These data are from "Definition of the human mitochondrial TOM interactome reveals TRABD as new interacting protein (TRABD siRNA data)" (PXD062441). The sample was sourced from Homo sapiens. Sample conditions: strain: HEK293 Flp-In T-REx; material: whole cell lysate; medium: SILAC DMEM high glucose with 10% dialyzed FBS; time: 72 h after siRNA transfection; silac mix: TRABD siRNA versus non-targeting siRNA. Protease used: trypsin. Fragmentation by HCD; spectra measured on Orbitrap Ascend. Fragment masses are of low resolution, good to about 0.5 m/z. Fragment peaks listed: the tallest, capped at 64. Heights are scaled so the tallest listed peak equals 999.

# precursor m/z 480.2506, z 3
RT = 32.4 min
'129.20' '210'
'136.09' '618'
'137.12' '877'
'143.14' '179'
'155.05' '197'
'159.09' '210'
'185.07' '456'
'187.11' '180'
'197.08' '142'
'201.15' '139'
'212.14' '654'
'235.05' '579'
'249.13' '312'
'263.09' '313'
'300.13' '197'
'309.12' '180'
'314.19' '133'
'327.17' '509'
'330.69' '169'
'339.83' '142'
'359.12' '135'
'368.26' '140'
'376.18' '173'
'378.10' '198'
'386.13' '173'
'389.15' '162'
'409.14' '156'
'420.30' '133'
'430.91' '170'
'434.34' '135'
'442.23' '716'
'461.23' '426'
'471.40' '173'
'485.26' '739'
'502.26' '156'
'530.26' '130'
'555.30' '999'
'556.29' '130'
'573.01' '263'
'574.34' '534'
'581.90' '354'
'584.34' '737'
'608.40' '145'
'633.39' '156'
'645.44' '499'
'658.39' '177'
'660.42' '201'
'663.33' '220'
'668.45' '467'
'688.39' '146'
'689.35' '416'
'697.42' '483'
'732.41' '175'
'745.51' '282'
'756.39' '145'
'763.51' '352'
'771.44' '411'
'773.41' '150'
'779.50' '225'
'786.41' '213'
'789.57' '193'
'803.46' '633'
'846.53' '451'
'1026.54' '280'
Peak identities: y1 +K(+8) 155.05 | y2 +G 212.14 | y3 +D 327.17 | y4 +D 442.23 | y5 +L 555.30 | y6 +L 668.45 | y9 +DDQ 1026.54 | y10^2+ +K(+8) 581.90 | y11^2+ +Y 663.33 | b6 771.44 | b6^2+ 386.13 | y1-H2O 137.12 | y10-H2O^2+ 573.01 | a2 249.13 | imm(Y) 136.09 | y5 13C 556.29
Assignment: LYK(+8)DDQLLDDGK(+8) (confidence 99%)
Mods: a heavy SILAC label on K3 and a heavy SILAC label on K12
Elemental formula: C50[13C]12H99N11[15N]4O23
Calculated mass: 1437.7322 Da
Precursor mass error: -1.6 ppm
Share of listed intensity explained: 36%
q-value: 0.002
Protein match: Elongin-B (ELOB, Q15370)
Position in protein: 44-55
Organism: Homo sapiens
Observed mass: 1437.730 Da